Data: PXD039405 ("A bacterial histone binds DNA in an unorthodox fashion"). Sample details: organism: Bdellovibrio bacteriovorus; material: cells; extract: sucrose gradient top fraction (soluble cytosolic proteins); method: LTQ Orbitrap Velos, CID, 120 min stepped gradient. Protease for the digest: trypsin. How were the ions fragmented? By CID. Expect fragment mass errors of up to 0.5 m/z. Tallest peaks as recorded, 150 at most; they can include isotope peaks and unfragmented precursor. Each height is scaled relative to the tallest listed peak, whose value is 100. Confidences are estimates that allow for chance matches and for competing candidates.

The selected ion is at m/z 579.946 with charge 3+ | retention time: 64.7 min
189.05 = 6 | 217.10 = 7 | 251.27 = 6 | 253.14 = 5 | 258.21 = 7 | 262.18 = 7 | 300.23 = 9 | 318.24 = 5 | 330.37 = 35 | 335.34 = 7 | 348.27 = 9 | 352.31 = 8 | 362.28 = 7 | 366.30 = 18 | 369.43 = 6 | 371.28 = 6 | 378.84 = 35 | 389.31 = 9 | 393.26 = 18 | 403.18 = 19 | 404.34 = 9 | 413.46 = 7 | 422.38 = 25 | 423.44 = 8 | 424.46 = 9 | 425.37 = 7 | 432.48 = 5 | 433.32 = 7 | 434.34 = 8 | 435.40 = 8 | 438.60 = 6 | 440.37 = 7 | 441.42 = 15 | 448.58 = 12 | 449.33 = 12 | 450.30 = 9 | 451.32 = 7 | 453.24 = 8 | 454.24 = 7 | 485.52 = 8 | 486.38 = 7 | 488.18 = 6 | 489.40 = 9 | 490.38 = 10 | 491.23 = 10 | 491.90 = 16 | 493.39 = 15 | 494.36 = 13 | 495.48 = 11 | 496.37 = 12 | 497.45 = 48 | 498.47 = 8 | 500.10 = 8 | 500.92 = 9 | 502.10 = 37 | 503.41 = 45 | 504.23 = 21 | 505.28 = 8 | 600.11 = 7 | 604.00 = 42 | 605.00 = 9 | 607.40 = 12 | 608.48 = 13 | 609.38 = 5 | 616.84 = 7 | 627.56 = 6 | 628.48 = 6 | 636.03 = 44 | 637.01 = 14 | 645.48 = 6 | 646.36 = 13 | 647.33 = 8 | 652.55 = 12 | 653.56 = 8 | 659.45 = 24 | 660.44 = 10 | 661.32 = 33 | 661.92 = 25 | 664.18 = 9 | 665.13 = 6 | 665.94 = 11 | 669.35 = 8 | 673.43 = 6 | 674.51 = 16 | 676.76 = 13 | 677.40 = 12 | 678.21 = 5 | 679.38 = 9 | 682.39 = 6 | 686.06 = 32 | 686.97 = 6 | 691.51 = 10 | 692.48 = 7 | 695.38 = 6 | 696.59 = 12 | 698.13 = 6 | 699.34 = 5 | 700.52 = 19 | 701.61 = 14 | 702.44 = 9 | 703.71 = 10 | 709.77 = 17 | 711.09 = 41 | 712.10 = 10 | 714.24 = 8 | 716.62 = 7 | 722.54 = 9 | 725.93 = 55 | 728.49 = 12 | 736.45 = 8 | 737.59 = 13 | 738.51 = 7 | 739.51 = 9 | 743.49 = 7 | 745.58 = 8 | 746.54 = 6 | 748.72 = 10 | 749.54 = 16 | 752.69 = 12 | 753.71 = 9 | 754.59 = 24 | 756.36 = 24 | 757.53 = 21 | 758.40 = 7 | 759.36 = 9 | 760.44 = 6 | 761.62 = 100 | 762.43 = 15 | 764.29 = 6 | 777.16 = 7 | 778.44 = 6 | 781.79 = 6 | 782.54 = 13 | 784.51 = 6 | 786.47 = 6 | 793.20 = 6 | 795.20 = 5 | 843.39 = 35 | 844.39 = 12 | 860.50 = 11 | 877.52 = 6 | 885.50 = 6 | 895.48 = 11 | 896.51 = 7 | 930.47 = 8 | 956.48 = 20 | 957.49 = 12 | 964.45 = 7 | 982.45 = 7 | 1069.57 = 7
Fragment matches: 393.26 (y3), 659.45 (y5), 330.37 (y5²⁺), 756.36 (y6), 378.84 (y6²⁺), 843.39 (y7), 422.38 (y7²⁺), 956.48 (y8), 1069.57 (y9), 604.00 (y10²⁺), 661.32 (y11²⁺), 711.09 (y12²⁺), 761.62 (y13²⁺), 217.10 (b2), 318.24 (b3), 669.35 (b6), 895.48 (b8), 982.45 (b9), 491.90 (b9²⁺), 673.43 (b12²⁺), 782.54 (b14²⁺), 964.45 (b9-H2O), 660.44 (y5 isotope), 844.39 (y7 isotope), 896.51 (b8 isotope), 957.49 (y8 isotope)
Rank 1: SETVDHLISPHESMR 99%
Modifications: none | Formula: C72H116N22O26S | Matched intensity: 29% | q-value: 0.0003 | Protein match: ADP-heptose:LPS heptosyltransferase II (rfaF, Q6MMW9) | Residues: 75-89 | Species: Bdellovibrio bacteriovorus | Measured neutral mass: 1736.816 Da | Order taken from the database: S1-E2, H11-E12, S13-M14